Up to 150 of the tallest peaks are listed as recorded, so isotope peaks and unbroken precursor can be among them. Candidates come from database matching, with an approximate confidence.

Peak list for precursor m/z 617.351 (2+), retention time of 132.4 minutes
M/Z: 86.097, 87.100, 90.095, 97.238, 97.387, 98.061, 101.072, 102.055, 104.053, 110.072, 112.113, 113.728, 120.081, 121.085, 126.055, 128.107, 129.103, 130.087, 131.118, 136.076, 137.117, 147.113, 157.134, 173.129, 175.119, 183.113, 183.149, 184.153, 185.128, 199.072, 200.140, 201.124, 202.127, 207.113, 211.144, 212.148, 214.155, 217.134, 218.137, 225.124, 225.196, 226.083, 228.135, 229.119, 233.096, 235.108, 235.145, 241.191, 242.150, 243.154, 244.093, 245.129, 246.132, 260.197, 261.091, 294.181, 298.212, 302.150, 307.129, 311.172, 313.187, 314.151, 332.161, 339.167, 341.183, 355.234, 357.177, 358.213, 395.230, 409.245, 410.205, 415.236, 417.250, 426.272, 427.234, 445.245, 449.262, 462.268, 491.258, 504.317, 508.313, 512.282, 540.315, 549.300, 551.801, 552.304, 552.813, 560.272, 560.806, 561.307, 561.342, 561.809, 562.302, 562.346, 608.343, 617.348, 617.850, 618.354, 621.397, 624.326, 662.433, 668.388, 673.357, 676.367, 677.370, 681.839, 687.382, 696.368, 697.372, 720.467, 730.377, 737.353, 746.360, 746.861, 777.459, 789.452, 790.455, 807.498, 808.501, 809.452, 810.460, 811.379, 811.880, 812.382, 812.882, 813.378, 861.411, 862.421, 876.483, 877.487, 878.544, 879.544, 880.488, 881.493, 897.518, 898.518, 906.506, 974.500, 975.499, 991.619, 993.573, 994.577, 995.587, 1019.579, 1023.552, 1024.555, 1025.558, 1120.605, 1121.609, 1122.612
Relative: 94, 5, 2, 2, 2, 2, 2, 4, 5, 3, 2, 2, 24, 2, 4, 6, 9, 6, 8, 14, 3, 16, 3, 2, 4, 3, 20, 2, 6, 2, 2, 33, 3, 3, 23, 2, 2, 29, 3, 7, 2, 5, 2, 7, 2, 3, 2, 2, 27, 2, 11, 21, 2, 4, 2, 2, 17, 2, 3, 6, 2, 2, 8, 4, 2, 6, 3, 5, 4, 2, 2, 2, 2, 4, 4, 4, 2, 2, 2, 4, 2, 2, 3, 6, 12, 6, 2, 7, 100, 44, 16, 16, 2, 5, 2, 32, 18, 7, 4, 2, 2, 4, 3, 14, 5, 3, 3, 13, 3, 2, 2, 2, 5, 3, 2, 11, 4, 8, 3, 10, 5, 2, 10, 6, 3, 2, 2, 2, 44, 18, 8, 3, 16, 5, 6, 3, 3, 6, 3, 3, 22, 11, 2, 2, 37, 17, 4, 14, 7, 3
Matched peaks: y10²⁺ (560.806); L/I immonium (86.097); y10²⁺ M+1 (561.307); y8 (876.483); y9 (1023.552); internal SL (201.124); p²⁺ (617.348); internal PF-CO (217.134); F immonium (120.081); b2 (211.144); internal PF (245.129); a2 (183.149); y8 M+1 (877.487); p²⁺ M+1 (617.850); y9 M+1 (1024.555); y1 (147.113); y10²⁺ M+2 (561.809); y5 (561.342); y10 (1120.605); y6 (676.367); y10-H2O²⁺ (551.801); y7 (789.452); y1-H2O (129.103); internal PFS (332.161); internal LD (229.119); y10 M+1 (1121.609); internal PFSLD (560.272); p²⁺ M+2 (618.354); y10-H2O²⁺ M+1 (552.304); y1-NH3 (130.087); b9 (974.500); y5 M+1 (562.346); L/I immonium M+1 (87.100); b3 (358.213); y6 M+1 (677.370); y7 M+1 (790.455); y2 (260.197); y7²⁺ (395.230); y9 M+2 (1025.558); b4 (445.245); b4-H2O (427.234); y4 (504.317); b6 (673.357); internal PF-CO M+1 (218.137); internal SL M+1 (202.127); internal FS (235.108); b9 M+1 (975.499); internal SL-H2O (183.113); b5-H2O (540.315); y10 M+2 (1122.612); internal FS-CO (207.113); b7 (730.377); b2 M+1 (212.148); internal SL-CO (173.129); internal PF M+1 (246.132); y9²⁺ (512.282); a2 M+1 (184.153); internal PFS-H2O (314.151); a4 (417.250); F immonium M+1 (121.085); p-H2O²⁺ (608.343); internal GPFI (415.236); internal GPF (302.150)
Proposed sequence: IPFSLDGPFIK 0.99
Calculated mass: 1232.6805 Da; Order not fixed by the main ion series: P8-F9
Likely also present: LQLALFSSLSR (2+, m/z 617.86): y1 (175.119); b2 (242.150); b3 (355.234); b4 (426.272); y4 (462.268); y5 (549.300); y6 (696.368); y7 (809.452); y8 (880.488); y9 (993.573)

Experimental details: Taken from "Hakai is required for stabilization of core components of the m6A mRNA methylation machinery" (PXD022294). The sample analysed here came from Drosophila melanogaster. Sample details: strain: S2R+; material: cells; silac mix: Hakai knockdown (heavy) vs lacZ control knockdown (light), forward. Digest: trypsin. MS2 spectra: HCD, acquired on Q Exactive Plus.